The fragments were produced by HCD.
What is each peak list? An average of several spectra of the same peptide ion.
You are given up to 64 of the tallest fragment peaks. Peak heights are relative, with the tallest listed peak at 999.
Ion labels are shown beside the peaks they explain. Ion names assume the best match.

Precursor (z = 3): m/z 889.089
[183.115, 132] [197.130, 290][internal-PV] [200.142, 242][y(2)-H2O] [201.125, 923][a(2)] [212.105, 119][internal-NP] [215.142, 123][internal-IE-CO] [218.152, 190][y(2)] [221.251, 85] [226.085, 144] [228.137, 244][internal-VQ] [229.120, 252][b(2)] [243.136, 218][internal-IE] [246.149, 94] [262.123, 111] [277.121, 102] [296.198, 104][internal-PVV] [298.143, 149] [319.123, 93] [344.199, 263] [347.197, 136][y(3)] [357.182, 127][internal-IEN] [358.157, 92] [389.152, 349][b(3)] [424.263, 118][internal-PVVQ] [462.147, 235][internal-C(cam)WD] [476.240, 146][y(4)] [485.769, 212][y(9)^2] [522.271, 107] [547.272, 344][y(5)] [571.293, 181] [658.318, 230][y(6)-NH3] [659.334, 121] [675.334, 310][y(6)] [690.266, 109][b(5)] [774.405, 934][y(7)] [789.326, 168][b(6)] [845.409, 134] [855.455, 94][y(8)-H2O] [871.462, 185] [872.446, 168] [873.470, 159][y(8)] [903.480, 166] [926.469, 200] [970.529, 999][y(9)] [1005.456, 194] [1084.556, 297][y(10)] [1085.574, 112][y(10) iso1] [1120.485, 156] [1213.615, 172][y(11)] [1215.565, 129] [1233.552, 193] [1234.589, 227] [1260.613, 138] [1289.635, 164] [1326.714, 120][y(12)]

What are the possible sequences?
DLC(cam)WDVM(ox)T(ac)FIIENPVVQAEEAK
Certainty: 99%
Could also be: -

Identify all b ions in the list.
b2, b3, b5 and b6.

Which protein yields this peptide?
GTPase ObgE/CgtA (obgE, P42641), residues 323 to 344.

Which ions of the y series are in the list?
y2, y3, y4, y5, y6, y7, y8, y9, y10, y11 and y12.